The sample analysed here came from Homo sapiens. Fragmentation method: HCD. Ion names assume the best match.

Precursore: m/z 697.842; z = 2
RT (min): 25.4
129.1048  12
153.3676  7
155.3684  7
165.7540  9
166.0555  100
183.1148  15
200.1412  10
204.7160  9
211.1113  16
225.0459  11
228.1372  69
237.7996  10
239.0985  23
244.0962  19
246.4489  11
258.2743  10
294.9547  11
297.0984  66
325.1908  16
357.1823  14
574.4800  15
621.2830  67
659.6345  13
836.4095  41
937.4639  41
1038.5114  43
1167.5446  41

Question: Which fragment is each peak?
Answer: 166.0555 y1+, 200.1412 a2+, 211.1113 b2-NH3+, 228.1372 b2+, 244.0962 int NE, 297.0984 y2+, 325.1908 int PVQ, 357.1823 b3+, 621.2830 y5+, 836.4095 y7+, 937.4639 y8+, 1038.5114 y9+

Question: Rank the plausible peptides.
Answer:
#1 INETTSKPVQMM[Oxidation] [very high, 98%]

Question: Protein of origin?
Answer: Serpin B10 (SERPINB10, P48595), residues 209 to 220.

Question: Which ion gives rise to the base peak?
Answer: Ion y1+ is the peak at m/z 166.0555: the last residue (M), charge 1+.

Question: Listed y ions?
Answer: y1, y2, y5, y7, y8 and y9.